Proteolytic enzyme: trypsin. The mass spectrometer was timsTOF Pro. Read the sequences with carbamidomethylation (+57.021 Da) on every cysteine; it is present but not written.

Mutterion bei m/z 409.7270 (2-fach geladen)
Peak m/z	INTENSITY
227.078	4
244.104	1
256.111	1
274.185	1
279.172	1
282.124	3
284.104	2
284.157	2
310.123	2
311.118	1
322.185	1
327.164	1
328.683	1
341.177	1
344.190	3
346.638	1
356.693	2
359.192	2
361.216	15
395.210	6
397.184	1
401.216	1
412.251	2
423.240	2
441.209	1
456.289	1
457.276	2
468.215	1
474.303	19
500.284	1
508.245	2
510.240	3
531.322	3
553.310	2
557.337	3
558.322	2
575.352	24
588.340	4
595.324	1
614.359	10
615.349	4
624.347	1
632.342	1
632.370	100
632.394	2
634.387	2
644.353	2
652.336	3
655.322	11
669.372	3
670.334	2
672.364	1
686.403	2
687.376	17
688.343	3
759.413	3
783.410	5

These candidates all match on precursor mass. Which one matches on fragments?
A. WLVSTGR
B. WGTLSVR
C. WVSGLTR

Pick B, WGTLSVR. For the b and y ions, the match counts are 2 for A, 7 for B and 2 for C.

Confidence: confident, 99%
Annotated peaks: 632.370 = y6, 575.352 = y5, 474.303 = y4, 361.216 = y3, 614.359 = y6-H2O, 615.349 = y6-NH3, 344.190 = y3-NH3, 557.337 = y5-H2O, 359.192 = internal-GTLS, 457.276 = y4-NH3, 644.353 = b6, 558.322 = y5-NH3, 279.172 = y5-H2O^2+, 244.104 = b2, 401.216 = precursor-NH3^2+, 274.185 = y2, 456.289 = y4-H2O